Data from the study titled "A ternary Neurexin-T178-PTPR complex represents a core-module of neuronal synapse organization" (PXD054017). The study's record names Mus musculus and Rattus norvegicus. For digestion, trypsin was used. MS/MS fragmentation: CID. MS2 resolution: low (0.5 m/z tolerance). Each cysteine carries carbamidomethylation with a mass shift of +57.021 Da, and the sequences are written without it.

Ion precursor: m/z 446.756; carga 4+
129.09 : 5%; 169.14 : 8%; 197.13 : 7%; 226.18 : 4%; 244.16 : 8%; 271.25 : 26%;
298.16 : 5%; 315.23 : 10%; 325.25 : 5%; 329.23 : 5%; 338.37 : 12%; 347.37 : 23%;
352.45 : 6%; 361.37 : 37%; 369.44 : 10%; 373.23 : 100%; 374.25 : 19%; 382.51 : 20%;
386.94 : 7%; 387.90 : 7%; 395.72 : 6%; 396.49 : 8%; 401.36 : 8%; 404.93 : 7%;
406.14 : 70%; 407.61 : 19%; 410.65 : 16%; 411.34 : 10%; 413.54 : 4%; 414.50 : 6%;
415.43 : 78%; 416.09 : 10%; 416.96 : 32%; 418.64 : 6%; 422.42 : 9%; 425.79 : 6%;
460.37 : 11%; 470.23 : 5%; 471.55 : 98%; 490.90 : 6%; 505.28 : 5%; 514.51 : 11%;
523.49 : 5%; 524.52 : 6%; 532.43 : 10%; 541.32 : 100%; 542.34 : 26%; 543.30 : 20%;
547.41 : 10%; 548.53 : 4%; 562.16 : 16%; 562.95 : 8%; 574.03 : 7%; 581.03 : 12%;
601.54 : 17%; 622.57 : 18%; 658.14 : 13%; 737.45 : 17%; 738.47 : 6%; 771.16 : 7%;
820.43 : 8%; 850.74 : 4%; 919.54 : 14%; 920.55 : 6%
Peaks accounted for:
- 244.16: y2 +PK
- 315.23: y3 +A
- 737.45: y7
- 369.44: y7^2+
- 532.43: y10^2+ +VVK
- 581.03: y11^2+ +P
- 658.14: y13^2+ +AT(-18.01)
- 471.55: y14^3+ +P
- 373.23: b3 +RTD
- 470.23: b4 +P
- 361.37: b7^2+ +AT(-18.01)P
- 820.43: b8 +V
- 410.65: b8^2+
- 919.54: b9 +V
- 460.37: b9^2+
- 524.52: b10^2+ +K
- 382.51: b11^3+ +P
- 771.16: b15^2+
- 514.51: b15^3+
- 226.18: y2-H2O
- 271.25: b5^2+ or y5^2+
- 415.43: y12^3+ or b12^3+
- 541.32: y5 or b5
- 622.57: y12^2+ or b12^2+
- 374.25: b3 M+1
- 738.47: y7 M+1
- 920.55: b9 M+1
Top candidate: RTDPAT(-18.01)PVVKPVPEAPK
Probability correct: 0.75